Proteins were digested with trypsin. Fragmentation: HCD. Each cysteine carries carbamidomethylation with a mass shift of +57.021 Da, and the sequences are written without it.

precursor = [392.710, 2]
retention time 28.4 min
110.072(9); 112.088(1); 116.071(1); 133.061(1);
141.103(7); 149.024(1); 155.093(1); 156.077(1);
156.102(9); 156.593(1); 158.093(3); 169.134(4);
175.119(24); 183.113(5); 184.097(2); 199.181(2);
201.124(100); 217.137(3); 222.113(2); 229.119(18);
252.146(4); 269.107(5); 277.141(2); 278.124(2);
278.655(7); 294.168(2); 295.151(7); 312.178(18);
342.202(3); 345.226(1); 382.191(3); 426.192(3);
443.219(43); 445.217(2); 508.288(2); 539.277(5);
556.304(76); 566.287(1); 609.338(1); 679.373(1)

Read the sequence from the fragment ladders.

Precursor: m/z 392.710; charge: 2+; neutral mass: 783.405 Da.

y-ion series, C-terminus onward, starting at 19.018 (water plus a proton):
y1 175.119: +156.101 = R
y2 312.178: +137.059 = H
y3 443.219: +131.041 = M
y4 556.304: +113.085 = L/I
MH+ exceeds the last y ion by 228.11, corresponding to a gap that may be D + L/I, or E + V, or M + P (this step gives no order)

Start at 1.007 (a proton) and follow the b series from the N-terminus:
b2 229.119: +228.112 = a gap that may be D + L/I, or E + V, or M + P (this step gives no order)
b3 342.202: +113.083 = L/I
What remains between the final b ion and the whole peptide (MH+, less water)? 424.20 = unidentified residues

Result: <gap 228.112>LMHR, incomplete where a mass is shown. L stands for leucine or isoleucine, which have the same mass.

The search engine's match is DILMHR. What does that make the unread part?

228.112 = DI (calculated 228.111)
Its calculated mass is 783.406 Da, and the precursor gives 783.405.

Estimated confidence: probable
Marked peaks: 110.072 (imm. H), 112.088 (imm. R-NH3), 158.093 (y1-NH3), 175.119 (y1), 201.124 (a2), 229.119 (b2), 269.107 (int MH), 278.655 (y4²⁺), 294.168 (y2-H2O), 295.151 (y2-NH3), 312.178 (y2), 342.202 (b3), 382.191 (int LMH), 426.192 (y3-NH3), 443.219 (y3), 539.277 (y4-NH3), 556.304 (y4)